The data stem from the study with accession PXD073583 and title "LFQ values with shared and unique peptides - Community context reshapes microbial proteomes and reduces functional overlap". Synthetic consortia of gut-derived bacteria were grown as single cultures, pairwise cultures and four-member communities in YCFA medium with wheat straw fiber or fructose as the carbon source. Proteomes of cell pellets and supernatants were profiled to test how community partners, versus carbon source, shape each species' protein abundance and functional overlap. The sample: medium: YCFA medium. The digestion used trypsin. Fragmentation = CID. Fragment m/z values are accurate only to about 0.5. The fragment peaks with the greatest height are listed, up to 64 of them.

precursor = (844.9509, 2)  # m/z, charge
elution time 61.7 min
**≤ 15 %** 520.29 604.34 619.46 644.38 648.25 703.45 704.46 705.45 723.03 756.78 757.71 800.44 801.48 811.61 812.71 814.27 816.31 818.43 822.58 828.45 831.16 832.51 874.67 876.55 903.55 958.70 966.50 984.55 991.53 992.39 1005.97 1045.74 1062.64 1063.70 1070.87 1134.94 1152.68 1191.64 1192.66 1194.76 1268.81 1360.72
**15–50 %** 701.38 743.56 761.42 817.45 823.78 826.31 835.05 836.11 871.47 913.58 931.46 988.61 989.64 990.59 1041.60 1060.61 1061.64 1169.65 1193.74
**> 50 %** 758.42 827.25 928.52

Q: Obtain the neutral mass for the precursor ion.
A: In daltons, 1687.887, from (m/z − 1.00728) × 2.

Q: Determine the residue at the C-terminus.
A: R (arginine).

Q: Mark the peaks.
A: 520.29 b5 | 644.38 y6 | 648.25 b6 | 701.38 y7 | 758.42 y8 | 761.42 b7 | 800.44 b8-H2O | 801.48 b8-NH3 | 836.11 prec-H2O 2+ | 871.47 y9 | 903.55 a9 | 913.58 b9-H2O | 928.52 y10 | 931.46 b9 | 988.61 b10 | 989.64 b10 iso1 | 1041.60 y11 | 1045.74 b11 | 1152.68 y12-NH3 | 1169.65 y12 | 1268.81 y13 | 1360.72 b14

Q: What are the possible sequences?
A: FTTAVQIGIGGSDLGPR 0.99

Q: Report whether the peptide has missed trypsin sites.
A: No, none.